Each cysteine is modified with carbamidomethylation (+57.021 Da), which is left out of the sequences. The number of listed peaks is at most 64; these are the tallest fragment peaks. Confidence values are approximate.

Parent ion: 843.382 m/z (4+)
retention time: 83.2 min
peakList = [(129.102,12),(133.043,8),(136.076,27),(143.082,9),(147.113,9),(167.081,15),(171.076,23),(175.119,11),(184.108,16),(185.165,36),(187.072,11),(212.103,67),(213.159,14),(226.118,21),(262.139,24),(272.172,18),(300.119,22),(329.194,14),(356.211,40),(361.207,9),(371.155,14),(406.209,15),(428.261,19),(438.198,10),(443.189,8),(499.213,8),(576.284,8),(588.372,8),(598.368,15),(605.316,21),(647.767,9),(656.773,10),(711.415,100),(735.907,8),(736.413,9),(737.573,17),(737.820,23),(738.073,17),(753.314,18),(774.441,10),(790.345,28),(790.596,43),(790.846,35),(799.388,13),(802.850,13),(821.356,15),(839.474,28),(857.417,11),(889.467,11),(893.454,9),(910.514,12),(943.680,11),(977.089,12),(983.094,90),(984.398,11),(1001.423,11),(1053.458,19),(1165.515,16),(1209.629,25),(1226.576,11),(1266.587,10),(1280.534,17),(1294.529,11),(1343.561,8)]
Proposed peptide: LVPNPGQEDADRDGVGD(-h2o)VCQDDFDADKVVDK
Confidence in the match: very weak, 10%
Close rivals: LVPNPGQEDAD(-h2o)RDGVGDVCQDDFDADKVVDK (very weak, 10%); LVPNPGQEDADRD(-h2o)GVGDVCQDDFDADKVVDK (very weak, 10%); LVPNPGQED(-h2o)ADRDGVGDVCQDDFDADKVVDK (very weak, 10%)
Localization is not certain.
Precursor neutral mass: 3369.499 Da
Matched peaks under the best match: y(1)-H2O 129.10, imm. C(cam) 133.04, y(1) 147.11, a(2) 185.17, b(2) 213.16, y(2) 262.14, y(3) 361.21, y(10)^2 576.28, y(5) 588.37, y(7) 774.44, y(29)^4 790.35, y(29)^4 isotope 790.60, y(29)^4 2nd isotope 790.85, y(8) 889.47, y(27)^3 983.09, y(29)^3 1053.46, y(11) 1266.59

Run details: Sample origin: Homo sapiens. The enzyme used for digestion was trypsin. Which instrument and fragmentation? Orbitrap Fusion Lumos and HCD.